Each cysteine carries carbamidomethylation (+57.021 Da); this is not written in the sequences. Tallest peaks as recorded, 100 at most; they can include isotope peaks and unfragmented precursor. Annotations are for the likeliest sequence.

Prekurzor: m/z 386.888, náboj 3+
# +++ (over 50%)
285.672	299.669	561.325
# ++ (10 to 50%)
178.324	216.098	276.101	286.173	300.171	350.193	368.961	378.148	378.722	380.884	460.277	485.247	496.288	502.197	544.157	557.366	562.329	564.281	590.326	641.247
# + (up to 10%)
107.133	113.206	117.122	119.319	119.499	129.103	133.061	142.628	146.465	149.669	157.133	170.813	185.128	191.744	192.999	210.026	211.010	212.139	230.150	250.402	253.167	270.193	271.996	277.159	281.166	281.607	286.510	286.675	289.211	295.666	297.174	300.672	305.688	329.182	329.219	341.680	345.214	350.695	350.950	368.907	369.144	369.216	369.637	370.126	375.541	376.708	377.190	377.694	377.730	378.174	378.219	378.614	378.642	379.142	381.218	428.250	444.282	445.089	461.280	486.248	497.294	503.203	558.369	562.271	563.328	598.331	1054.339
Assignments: [(460.28, "y4"), (561.33, "y5 +T"), (281.17, "y5 2+"), (485.25, "b4"), (598.33, "b5 +I"), (299.67, "b5 2+"), (350.19, "b6 2+ +T"), (129.10, "y1-H2O"), (341.68, "b6-NH3 2+"), (376.71, "b7-H2O 2+"), (380.88, "p-H2O 3+"), (329.18, "internal NIT"), (300.17, "b5 2+ 13C"), (300.67, "b5 2+ 13C2"), (350.70, "b6 2+ 13C"), (381.22, "p-H2O 3+ 13C"), (461.28, "y4 13C"), (486.25, "b4 13C"), (562.33, "y5 13C"), (563.33, "y5 13C2")]
Peptide: KQNNITAEIK
Chance of being right: 65%
Measured neutral mass: 1157.642 Da

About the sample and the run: Organism: Staphylococcus aureus. Live cells labelled with biotinylated probes (2 µM) or DMSO, lysed in RIPA, streptavidin enrichment, on-bead trypsin digestion, C18 cleanup; nanoLC C18 60 min gradient, Orbitrap Exploris 480 DDA Top20; Proteome Discoverer 2.5. Conditions of this sample: strain: USA300 JE2; material: cells; medium: tryptic soy agar with 100 mM MgCl2; time: 24 h growth; extract: streptavidin enrichment of probe-labelled proteins. Proteins were cut into peptides with trypsin. Frag. method: CID.